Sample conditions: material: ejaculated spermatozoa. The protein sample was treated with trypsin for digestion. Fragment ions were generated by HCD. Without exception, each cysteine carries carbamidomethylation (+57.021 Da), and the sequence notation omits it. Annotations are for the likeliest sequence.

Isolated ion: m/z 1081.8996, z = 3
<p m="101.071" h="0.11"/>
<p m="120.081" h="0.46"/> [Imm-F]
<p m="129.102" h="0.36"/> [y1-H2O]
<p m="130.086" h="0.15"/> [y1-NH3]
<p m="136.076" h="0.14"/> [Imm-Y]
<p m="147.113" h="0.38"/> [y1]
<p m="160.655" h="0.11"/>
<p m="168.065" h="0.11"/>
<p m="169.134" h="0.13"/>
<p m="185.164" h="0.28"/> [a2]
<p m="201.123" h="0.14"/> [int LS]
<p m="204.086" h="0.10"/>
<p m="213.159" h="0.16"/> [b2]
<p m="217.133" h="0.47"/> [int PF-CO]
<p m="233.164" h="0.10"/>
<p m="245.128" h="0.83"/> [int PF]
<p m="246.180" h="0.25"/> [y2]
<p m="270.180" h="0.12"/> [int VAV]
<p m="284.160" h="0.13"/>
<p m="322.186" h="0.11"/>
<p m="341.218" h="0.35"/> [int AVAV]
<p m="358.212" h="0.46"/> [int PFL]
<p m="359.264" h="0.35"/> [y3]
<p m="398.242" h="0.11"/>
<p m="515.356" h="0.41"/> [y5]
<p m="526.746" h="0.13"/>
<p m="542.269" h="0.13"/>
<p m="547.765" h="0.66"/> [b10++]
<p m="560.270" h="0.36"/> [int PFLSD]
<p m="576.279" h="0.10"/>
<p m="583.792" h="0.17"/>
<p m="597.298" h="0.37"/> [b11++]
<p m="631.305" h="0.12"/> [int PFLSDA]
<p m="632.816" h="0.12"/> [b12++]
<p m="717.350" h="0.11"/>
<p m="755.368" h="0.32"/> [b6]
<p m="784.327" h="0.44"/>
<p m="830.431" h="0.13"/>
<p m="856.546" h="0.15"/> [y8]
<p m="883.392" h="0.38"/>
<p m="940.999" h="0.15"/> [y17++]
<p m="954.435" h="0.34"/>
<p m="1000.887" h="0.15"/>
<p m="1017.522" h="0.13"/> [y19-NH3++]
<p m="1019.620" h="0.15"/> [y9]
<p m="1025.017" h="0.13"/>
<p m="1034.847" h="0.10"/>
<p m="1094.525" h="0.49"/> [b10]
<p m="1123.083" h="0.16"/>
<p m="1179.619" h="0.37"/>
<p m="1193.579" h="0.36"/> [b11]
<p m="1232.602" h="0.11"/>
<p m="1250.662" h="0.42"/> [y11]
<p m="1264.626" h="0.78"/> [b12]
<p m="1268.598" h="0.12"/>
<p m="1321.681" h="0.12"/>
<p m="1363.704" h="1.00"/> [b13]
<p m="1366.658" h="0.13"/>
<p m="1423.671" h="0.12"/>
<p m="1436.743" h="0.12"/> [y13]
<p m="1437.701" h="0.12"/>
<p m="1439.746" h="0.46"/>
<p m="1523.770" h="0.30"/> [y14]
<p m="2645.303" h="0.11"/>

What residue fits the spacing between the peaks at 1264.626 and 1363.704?
Peak-to-peak difference 99.078; matches valine (V), residue mass 99.068.

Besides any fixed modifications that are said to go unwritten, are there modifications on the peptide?
No, there is none to report.

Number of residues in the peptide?
It contains 30 residues.

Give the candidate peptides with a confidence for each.
VIEEHFGPNAVAVPFLSDAACYDLLGVLVK, high, 99%